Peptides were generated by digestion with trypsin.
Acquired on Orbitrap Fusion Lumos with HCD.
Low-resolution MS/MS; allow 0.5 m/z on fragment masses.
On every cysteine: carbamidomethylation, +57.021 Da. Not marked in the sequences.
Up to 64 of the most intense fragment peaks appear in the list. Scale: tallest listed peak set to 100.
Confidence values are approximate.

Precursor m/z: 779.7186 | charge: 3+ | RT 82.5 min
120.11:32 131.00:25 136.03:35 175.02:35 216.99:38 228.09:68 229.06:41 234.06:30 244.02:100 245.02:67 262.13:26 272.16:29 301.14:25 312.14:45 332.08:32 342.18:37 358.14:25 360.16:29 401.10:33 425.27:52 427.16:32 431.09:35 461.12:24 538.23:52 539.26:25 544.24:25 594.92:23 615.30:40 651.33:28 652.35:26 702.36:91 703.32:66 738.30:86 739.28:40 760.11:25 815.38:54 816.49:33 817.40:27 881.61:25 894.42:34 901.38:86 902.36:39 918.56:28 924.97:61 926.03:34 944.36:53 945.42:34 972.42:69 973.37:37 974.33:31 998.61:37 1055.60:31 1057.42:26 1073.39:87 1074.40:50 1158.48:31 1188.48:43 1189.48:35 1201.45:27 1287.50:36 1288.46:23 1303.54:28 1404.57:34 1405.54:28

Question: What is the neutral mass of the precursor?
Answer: 2336.134 Da, where the mass equals 3 times (m/z − 1.00728).

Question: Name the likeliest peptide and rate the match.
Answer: INNFSEDITDSEAYSILLHR (0.99)

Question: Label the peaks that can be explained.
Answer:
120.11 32 imm. F
131.00 25 unassigned
136.03 35 imm. Y
175.02 35 y1
216.99 38 unassigned
228.09 68 b2
229.06 41 unassigned
234.06 30 unassigned
244.02 100 unassigned
245.02 67 unassigned
262.13 26 unassigned
272.16 29 unassigned
301.14 25 unassigned
312.14 45 y2
332.08 32 unassigned
342.18 37 b3
358.14 25 unassigned
360.16 29 unassigned
401.10 33 unassigned
425.27 52 y3
427.16 32 unassigned
431.09 35 unassigned
461.12 24 a4
538.23 52 y4
539.26 25 y4 isotope
544.24 25 unassigned
594.92 23 y10(2+)
615.30 40 unassigned
651.33 28 y5
652.35 26 unassigned
702.36 91 unassigned
703.32 66 unassigned
738.30 86 y6
739.28 40 y6 isotope
760.11 25 unassigned
815.38 54 unassigned
816.49 33 unassigned
817.40 27 unassigned
881.61 25 y15(2+)
894.42 34 unassigned
901.38 86 y7
902.36 39 y7 isotope
918.56 28 unassigned
924.97 61 y16(2+)
926.03 34 unassigned
944.36 53 unassigned
945.42 34 unassigned
972.42 69 y8
973.37 37 y8 isotope
974.33 31 unassigned
998.61 37 y17(2+)
1055.60 31 y18(2+)
1057.42 26 unassigned
1073.39 87 unassigned
1074.40 50 unassigned
1158.48 31 unassigned
1188.48 43 y10
1189.48 35 y10 isotope
1201.45 27 unassigned
1287.50 36 unassigned
1288.46 23 unassigned
1303.54 28 y11
1404.57 34 y12
1405.54 28 y12 isotope

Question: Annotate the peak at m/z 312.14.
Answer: The signal at m/z 312.14 corresponds to y2, namely the last 2 residues (HR), charge 1+.

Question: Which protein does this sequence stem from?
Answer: Calponin-homology (CH) domain-containing protein (A0A913YPS9), residues 122 to 141.